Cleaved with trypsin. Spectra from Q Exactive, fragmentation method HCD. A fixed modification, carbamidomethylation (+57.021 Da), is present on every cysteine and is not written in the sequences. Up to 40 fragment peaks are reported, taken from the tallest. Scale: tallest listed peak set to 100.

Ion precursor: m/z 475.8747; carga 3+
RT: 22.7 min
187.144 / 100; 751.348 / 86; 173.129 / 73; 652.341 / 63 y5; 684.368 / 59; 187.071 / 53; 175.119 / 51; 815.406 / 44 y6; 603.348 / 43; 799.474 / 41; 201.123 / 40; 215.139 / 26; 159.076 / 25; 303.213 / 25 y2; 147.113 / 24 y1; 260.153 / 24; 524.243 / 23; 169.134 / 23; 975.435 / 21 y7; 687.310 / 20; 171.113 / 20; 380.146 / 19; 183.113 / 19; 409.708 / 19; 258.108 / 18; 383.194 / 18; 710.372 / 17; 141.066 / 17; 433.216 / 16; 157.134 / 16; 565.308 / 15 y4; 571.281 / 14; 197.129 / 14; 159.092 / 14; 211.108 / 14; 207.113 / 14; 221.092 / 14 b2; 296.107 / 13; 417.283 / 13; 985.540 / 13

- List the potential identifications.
  YGETCYSFDRK (almost certain, 99%)

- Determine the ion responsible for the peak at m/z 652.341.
  m/z 652.341 = y5; the last 5 residues (SFDRK), charge 1+.

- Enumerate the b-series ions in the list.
  b2.

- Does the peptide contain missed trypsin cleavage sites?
  missed=1; after R10.